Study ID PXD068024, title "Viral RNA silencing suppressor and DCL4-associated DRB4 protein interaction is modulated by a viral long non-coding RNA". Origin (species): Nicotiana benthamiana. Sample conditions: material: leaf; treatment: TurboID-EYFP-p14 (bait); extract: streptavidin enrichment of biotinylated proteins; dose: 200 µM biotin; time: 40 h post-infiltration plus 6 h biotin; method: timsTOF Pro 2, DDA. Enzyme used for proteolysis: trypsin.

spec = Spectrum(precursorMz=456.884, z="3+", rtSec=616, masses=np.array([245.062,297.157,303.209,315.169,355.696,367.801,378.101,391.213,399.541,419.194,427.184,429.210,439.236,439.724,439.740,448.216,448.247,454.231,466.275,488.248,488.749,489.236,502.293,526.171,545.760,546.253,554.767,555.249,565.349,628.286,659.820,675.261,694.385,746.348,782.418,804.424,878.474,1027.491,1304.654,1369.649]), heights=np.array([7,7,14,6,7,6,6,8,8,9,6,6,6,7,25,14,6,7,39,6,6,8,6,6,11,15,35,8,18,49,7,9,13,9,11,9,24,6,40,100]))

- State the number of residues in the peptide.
  11 residues.

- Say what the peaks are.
  303.209 y2 +KR
466.275 y3 +Y
565.349 y4 +V
694.385 y5 +E
391.213 y6++ +S
878.474 y7 +P
439.740 y7++
554.767 y9++ +DD
628.286 y10++ +M(+15.99)
419.194 y10+++
675.261 b6
488.248 y8-H2O++
488.749 y8-NH3++
545.760 y9-H2O++
546.253 y9-NH3++
427.184 b4-CH4SO

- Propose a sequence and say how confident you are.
  IM(+15.99)DDPSEVYKR, 99%